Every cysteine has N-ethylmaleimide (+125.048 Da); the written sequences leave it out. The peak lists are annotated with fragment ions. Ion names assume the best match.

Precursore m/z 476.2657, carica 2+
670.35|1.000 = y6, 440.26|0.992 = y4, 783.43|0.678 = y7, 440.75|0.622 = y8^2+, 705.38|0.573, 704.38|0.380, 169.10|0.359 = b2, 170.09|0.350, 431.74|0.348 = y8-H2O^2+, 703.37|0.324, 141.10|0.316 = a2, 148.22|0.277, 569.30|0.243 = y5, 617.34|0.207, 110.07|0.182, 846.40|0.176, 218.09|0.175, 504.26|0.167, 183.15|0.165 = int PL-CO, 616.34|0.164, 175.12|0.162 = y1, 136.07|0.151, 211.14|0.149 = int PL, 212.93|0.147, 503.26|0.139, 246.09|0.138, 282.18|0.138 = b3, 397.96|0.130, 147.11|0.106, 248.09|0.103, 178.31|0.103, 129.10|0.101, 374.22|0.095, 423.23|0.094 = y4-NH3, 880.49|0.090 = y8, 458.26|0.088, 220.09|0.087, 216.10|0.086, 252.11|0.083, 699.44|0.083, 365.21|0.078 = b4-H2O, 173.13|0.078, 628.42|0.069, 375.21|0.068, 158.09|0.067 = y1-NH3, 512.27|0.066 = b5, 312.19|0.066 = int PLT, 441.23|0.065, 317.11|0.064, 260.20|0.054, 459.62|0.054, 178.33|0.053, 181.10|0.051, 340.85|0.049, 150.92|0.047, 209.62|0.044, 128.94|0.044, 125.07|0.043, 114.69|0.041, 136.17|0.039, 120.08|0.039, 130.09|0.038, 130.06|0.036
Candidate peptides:
#1 APLTEPPAR (99%)
Modifications: none
Error: -1.8 ppm
Cleavages seen: 6 of 8
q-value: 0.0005
Observed mass: 950.517 Da
Order taken from the database: P6-A8

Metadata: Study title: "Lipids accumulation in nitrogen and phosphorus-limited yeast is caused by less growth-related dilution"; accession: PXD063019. Organisms in this study: Yarrowia lipolytica and Rhodotorula toruloides. Conditions of this sample: strain: IFO0880; material: cells; method: label-free data-dependent acquisition, Orbitrap Fusion Lumos. Proteins were cut into peptides with trypsin. Frag. method: HCD.